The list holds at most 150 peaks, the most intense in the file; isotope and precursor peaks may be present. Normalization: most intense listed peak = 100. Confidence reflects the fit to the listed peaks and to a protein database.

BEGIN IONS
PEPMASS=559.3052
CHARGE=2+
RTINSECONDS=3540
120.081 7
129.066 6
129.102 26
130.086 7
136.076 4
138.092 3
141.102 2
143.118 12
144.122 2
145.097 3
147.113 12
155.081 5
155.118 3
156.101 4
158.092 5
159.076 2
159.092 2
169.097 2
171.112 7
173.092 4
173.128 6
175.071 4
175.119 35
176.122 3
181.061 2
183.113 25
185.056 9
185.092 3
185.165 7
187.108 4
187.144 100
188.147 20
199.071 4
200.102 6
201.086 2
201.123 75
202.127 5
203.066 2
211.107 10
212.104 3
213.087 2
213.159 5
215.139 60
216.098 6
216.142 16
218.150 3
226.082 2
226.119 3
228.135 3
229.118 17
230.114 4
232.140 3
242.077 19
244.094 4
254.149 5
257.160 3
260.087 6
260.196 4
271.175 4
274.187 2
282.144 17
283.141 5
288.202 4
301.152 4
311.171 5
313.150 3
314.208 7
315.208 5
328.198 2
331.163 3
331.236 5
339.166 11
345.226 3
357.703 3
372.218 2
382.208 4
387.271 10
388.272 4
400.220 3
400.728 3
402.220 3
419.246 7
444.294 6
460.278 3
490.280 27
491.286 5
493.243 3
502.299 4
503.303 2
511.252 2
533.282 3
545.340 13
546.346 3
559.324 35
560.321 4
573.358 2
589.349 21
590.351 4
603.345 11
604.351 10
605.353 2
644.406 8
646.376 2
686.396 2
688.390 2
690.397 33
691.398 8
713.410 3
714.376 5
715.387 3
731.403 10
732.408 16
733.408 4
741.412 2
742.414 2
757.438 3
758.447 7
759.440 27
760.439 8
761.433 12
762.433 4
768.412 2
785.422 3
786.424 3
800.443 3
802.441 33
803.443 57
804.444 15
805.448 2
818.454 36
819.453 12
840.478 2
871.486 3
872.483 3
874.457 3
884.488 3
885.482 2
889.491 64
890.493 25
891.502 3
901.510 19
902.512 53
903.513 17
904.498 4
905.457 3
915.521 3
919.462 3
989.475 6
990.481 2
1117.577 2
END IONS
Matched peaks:
- y1 +R, 175.119
- y2 +I, 288.202
- y3 +M, 419.246
- y4 +A, 490.280
- y5 +V, 589.349
- y6 +T, 690.397
- y7 +A, 761.433
- y8 +G, 818.454
- y9 +A, 889.491
- b2 +EV, 229.118
- y1-NH3, 158.092
- y2-NH3, 271.175
- y3-NH3, 402.220
- y7-H2O^2+, 372.218
- y8-H2O, 800.443
- y8-H2O^2+, 400.728
- y9-H2O, 871.486
- b2-H2O, 211.107
- b3-H2O, 282.144
- b4-H2O, 339.166
- b6-H2O, 511.252
- a2, 201.123
- int(AGA), 200.102
- int(GAT-H2O), 212.104
- int(VAG), 228.135
- int(GAT), 230.114
- int(AGAT), 301.152
- y1 M+1, 176.122
- a2 M+1, 202.127
- y4 M+1, 491.286
- y5 M+1, 590.351
- y6 M+1, 691.398
- y7 M+1, 762.433
- y8 M+1, 819.453
- y9-H2O M+1, 872.483
- y9 M+1, 890.493
- y9 M+2, 891.502
Proposed sequence: EVAGATVAMIR
Estimated probability: 0.99
Lower-ranked matches: none found
Calculated monoisotopic mass: 1116.5961 Da
Precursor error: -0.3 ppm
Share of listed intensity explained: 34%
From protein: DNA topoisomerase 4 subunit A (parC, Q1LKD0)
Species: Cupriavidus metallidurans
Measured neutral mass: 1116.596 Da
Likely interfering peptide: TLVAQTDLVR [z=2] - b2 215.139, y2 274.187, b3 314.208, y3 387.271, y4 502.299, y5 603.345, y6 731.403, y7 802.441, y8 901.510

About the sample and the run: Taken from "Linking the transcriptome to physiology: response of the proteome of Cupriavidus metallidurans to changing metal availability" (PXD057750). The analysed material came from Cupriavidus metallidurans CH34. Sample details: medium: Tris-buffered mineral salt medium with sodium gluconate. Digest: trypsin. These are HCD spectra acquired on Orbitrap Exploris 480.